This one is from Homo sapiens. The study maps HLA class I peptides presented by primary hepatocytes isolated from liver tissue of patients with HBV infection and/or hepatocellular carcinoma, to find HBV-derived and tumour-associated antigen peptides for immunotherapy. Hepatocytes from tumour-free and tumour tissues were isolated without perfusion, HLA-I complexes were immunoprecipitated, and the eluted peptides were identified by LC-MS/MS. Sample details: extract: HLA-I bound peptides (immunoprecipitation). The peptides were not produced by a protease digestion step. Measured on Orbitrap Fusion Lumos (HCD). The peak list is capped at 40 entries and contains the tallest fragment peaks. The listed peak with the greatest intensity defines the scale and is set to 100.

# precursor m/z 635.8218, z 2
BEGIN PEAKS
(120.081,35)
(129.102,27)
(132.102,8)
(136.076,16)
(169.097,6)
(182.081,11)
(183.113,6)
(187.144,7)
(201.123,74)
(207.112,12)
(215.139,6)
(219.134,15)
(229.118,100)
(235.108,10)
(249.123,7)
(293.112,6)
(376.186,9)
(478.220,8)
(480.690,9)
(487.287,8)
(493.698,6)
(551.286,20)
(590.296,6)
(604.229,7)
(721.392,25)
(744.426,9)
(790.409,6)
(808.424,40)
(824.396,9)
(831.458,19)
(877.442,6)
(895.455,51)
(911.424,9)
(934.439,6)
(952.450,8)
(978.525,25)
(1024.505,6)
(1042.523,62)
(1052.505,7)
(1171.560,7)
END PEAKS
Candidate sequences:
#1 VEFSSGLKGM(ox)SL (99%)
Chemical formula: C55H91N13O19S; Calculated monoisotopic mass: 1269.6275 Da; Mass error: +1.2 ppm; Intensity explained: 78%; Backbone bonds with an ion: 8 of 11; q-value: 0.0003; Protein: ATP synthase F(1) complex subunit alpha, mitochondrial (ATP5F1A, P25705); Location: 96-107; Species: Homo sapiens; Stretches of unproven order: G6-L7, K8-M10
Assignments:
120.081 → F immonium
132.102 → y1
201.123 → a2
207.112 → internal-FS-CO
219.134 → y2
229.118 → b2
235.108 → internal-FS
376.186 → b3
487.287 → y5-CH4SO
551.286 → y5
721.392 → y7
744.426 → y8-CH4SO
790.409 → y8-H2O
808.424 → y8
831.458 → y9-CH4SO
877.442 → y9-H2O
895.455 → y9
978.525 → y10-CH4SO
1024.505 → y10-H2O
1042.523 → y10
1052.505 → b10
1171.560 → y11